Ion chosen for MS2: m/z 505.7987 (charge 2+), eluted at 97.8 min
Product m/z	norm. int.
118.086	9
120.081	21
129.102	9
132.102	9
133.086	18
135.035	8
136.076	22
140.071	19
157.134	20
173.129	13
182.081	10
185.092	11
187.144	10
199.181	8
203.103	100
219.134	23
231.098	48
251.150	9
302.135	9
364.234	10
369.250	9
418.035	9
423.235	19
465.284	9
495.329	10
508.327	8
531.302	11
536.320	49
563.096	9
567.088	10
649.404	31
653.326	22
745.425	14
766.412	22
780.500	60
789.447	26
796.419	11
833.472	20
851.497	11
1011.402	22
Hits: {"TEATLHLLL": "secure"}
Modified residues: none | Formula: C46H79N11O14 | Intensity explained: 41% | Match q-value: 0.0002 | From protein: Nucleoporin NUP188 (NUP188, Q5SRE5) | Location: 1333-1341 | Taxon: Homo sapiens | Precursor neutral mass: 1009.583 Da
Assigned peaks: 203.103 -> a2 | 780.500 -> y7 | 231.098 -> b2 | 766.412 -> b7 | 653.326 -> b6 | 423.235 -> ATLH internal | 495.329 -> y4 | 364.234 -> LHL internal | 465.284 -> TLHL internal | 302.135 -> b3 | 132.102 -> y1

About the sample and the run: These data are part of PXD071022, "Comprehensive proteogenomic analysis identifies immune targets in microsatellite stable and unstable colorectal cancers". Species sampled: Homo sapiens. Undigested sample; no protease applied. MS/MS acquired on Orbitrap Ascend.